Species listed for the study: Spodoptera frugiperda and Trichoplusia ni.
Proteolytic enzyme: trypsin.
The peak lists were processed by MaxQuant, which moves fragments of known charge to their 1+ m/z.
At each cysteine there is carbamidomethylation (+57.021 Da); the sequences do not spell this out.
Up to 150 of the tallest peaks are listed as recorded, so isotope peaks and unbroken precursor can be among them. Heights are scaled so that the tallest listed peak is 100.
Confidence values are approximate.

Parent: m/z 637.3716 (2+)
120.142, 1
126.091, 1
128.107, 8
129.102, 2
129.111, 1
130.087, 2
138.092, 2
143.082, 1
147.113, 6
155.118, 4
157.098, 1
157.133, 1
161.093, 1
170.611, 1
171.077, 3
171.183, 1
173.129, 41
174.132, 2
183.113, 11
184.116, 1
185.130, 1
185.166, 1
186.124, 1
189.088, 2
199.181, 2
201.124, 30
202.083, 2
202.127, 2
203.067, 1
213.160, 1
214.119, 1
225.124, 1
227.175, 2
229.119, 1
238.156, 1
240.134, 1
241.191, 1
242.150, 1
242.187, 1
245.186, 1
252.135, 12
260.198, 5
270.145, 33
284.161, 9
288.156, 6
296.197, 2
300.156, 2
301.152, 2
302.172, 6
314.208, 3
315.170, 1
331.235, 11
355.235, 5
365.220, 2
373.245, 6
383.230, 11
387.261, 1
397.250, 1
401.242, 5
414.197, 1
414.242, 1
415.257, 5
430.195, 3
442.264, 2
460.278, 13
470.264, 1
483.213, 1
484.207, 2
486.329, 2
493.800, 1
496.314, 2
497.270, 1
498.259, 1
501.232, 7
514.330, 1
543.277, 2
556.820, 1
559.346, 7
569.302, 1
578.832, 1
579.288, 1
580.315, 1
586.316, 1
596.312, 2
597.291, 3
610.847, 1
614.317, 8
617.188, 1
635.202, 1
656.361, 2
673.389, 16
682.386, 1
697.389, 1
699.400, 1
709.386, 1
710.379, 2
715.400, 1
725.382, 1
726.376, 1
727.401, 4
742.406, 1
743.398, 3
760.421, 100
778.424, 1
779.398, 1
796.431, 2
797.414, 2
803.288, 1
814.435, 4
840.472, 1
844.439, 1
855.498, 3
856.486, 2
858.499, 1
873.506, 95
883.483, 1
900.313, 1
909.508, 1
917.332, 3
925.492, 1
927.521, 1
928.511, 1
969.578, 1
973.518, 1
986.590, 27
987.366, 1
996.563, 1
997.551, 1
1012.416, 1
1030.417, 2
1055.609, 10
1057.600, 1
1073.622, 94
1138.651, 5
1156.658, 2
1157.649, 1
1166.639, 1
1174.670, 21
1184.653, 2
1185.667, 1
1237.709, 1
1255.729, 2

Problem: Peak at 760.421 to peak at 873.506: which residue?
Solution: A difference of 113.085 is observed; it matches leucine or isoleucine (L/I), residue mass 113.084.

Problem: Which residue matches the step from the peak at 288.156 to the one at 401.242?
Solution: The difference is 113.086, which corresponds to leucine or isoleucine (L/I), residue mass 113.084.

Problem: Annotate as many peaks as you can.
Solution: 147.11 = y1, 260.20 = y2, 331.24 = y3, 460.28 = y4, 559.35 = y5, 673.39 = y6, 760.42 = y7, 873.51 = y8, 986.59 = y9, 493.80 = y9^2+, 1073.62 = y10, 1174.67 = y11, 201.12 = b2, 288.16 = b3, 401.24 = b4, 715.40 = b7, 129.10 = y1-H2O, 130.09 = y1-NH3, 242.19 = y2-H2O, 314.21 = y3-NH3, 442.26 = y4-H2O, 656.36 = y6-NH3, 742.41 = y7-H2O, 743.40 = y7-NH3, 855.50 = y8-H2O, 856.49 = y8-NH3, 1055.61 = y10-H2O, 1156.66 = y11-H2O, 578.83 = y11-H2O^2+, 183.11 = b2-H2O, 270.15 = b3-H2O, 383.23 = b4-H2O, 496.31 = b5-H2O, 697.39 = b7-H2O, 173.13 = a2, 373.25 = a4, 157.13 = int(AL-CO), 161.09 = int(TS-CO), 171.08 = int(TS-H2O), 185.13 = int(AL), 186.12 = int(NV-CO), 189.09 = int(TS), 199.18 = int(LL-CO), 202.08 = int(SN), 214.12 = int(NV), 227.18 = int(LL), 229.12 = int(VE), 284.16 = int(TSL-H2O), 300.16 = int(VEA), 301.15 = int(SNV), 302.17 = int(TSL), 315.17 = int(LSN), 414.20 = int(NVEA), 415.26 = int(TSLL), 430.20 = int(SNVE), 174.13 = a2 iso1, 184.12 = b2-H2O iso1, 202.13 = b2 iso1

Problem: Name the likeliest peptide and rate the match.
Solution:
1. VTSLLSNVEALK - 99%

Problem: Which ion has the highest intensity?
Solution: The peak at m/z 760.421 comes from y7, that is, the last 7 residues (SNVEALK), charge 1+.

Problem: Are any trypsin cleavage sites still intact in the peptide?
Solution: It has none.

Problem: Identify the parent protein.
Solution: Dynactin subunit 2 isoform X1 (LOC113502115, A0A7E5WGN2, Trichoplusia ni), residues 254 to 265.